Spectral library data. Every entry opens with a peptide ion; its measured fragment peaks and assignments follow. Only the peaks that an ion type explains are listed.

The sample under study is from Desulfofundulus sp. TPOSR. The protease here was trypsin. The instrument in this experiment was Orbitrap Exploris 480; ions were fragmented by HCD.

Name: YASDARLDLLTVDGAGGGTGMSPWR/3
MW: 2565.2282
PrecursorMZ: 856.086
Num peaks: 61
136.076 26 imm. Y
173.057 3 int(DG)
173.129 8 int(TV-28)
175.120 6 y(1)
201.125 8 int(TV)
207.114 14 a(2)
215.141 3 int(LT)
235.109 13 b(2)
244.095 3 int(DGA)
272.125 4 int(VDG)
316.151 7 int(TVD)
373.177 3 int(TVDG)
429.235 2 int(LTVD)
441.222 5 y(3)-17
458.253 20 y(3)
465.719 3 y(9)-18^2+
494.236 4 y(10)-18^2+
503.254 7 b(9)^2+
545.286 24 y(4)
559.799 3 b(10)^2+
560.302 3 b(10)^2+ isotope
601.317 19 b(11)-18^2+
610.324 9 b(11)^2+
650.854 4 b(12)-18^2+
664.315 3 b(6)
676.327 7 y(5)
708.370 4 b(13)-18^2+
717.372 3 b(13)^2+
733.348 28 y(6)
736.879 3 b(14)-18^2+
737.382 3 b(14)-18^2+ isotope
745.889 4 b(14)^2+
772.400 3 b(15)-18^2+
777.401 3 b(7)
834.393 11 y(7)
891.420 21 y(8)
892.421 24 b(8)
930.429 2 y(9)-18
948.442 36 y(9)
987.454 8 y(10)-18
988.471 5 b(9)-17
1005.469 100 y(10)
1065.542 3 y(21)^2+
1076.499 13 y(11)
1090.594 4 a(10)
1115.522 3 y(12)-18
1118.590 33 b(10)
1133.522 30 y(12)
1166.591 4 y(23)^2+
1201.630 20 b(11)-18
1219.646 18 b(11)
1230.539 5 y(13)-18
1248.552 32 y(13)
1290.705 3 a(12)
1318.704 7 b(12)
1347.622 5 y(14)
1433.739 10 b(13)
1448.678 3 y(15)
1490.766 3 b(14)
1491.771 4 b(14) isotope
1561.807 3 b(15)
Assignment confidence: very high, 99%

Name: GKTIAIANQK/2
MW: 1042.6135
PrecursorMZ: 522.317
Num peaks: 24
129.103 100 y(1)-18
147.114 9 y(1)
169.098 11 b(2)-17
186.124 65 b(2)
187.145 7 int(TI-28)
215.139 6 int(TI)
258.147 7 y(2)-17
269.163 6 b(3)-18
275.172 5 y(2)
286.178 7 int(TIA)
287.174 16 b(3)
372.194 5 y(3)-17
372.263 5 a(4)
389.217 14 y(3)
400.260 6 b(4)
443.221 6 y(4)-17
460.254 27 y(4)
513.310 13 precursor-18^2+
573.337 28 y(5)
627.351 7 y(6)-17
644.375 59 y(6)
757.456 34 y(7)
840.496 9 y(8)-18
858.506 48 y(8)
Assignment confidence: very high, 99%

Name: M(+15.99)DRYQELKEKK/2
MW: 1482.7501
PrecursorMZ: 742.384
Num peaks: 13
129.103 34 y(1)-18
147.113 10 y(1)
275.209 12 y(2)
532.342 8 y(4)
605.283 14 b(9)^2+
669.336 34 b(10)^2+
710.388 100 precursor-64^2+
733.369 16 precursor-18^2+
733.875 30 precursor-17^2+
839.343 11 b(6)
1016.527 11 b(8)-64
1080.521 17 b(8)
1209.579 13 b(9)
Assignment confidence: very high, 98%

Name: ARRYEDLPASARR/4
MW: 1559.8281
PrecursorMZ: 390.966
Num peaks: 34
102.056 7 imm. E
112.088 10 imm. R-17
136.076 55 imm. Y
169.097 6 int(PA)
175.120 43 y(1)
192.626 5 b(3)^2+
201.631 7 y(3)^2+
219.799 7 y(6)^3+
314.195 7 y(2)-17
320.680 12 y(6)-17^2+
329.194 83 y(6)^2+
338.683 13 b(5)^2+
385.231 10 y(3)-17
385.736 46 y(7)^2+
386.464 20 precursor-18^4+
386.713 25 precursor-17^4+
386.963 23 precursor-17^4+ isotope
396.194 100 b(6)^2+
443.252 26 y(8)^2+
445.240 12 y(11)^3+
452.737 73 b(7)^2+
462.912 17 b(12)^3+
472.264 27 y(4)-17
489.292 8 y(4)
492.264 5 b(8)-18^2+
498.766 8 y(9)-18^2+
507.773 11 y(9)^2+
530.282 9 b(4)-17
536.782 14 b(9)^2+
543.302 8 y(5)-17
580.298 10 b(10)^2+
589.302 16 y(10)^2+
659.333 8 b(5)-17
774.356 21 b(6)-17
Assignment confidence: very high, 99%